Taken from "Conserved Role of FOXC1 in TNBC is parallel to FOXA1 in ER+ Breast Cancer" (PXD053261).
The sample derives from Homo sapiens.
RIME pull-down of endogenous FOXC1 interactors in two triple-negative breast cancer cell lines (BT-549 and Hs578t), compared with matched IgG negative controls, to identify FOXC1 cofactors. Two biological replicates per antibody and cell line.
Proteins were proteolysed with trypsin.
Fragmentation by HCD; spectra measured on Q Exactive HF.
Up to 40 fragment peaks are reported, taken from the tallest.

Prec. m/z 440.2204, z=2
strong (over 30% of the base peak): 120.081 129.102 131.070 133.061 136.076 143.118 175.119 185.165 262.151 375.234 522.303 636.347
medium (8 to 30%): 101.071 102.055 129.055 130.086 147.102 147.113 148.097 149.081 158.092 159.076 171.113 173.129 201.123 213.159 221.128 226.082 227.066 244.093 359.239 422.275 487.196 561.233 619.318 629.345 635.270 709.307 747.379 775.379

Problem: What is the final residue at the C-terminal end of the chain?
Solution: The residue is arginine (R).

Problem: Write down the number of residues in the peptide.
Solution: Number of residues: 7.

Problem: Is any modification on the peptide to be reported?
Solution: No.

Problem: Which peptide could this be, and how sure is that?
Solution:
1) DQNFLSR	99%

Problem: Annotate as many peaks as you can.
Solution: y5 (636.347), y2 (262.151), Imm-F (120.081), y1 (175.119), y4 (522.303), y3 (375.234), b2 (244.093), y5-NH3 (619.318), b2-NH3 (227.066), LS-CO internal (173.129), y6-NH3 (747.379), b2-H2O (226.082), Imm-Q (101.071), LS internal (201.123), y1-NH3 (158.092), b4-H2O (487.196)

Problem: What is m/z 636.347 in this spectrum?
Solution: The peak at m/z 636.347 is assigned to y5, which represents the last 5 residues (NFLSR), charge 1+.

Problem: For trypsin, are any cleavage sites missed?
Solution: There are none.

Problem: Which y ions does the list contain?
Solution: y1, y2, y3, y4 and y5.

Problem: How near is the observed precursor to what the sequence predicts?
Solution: The calculated m/z comes out at 440.2196, for an error of +1.8 ppm.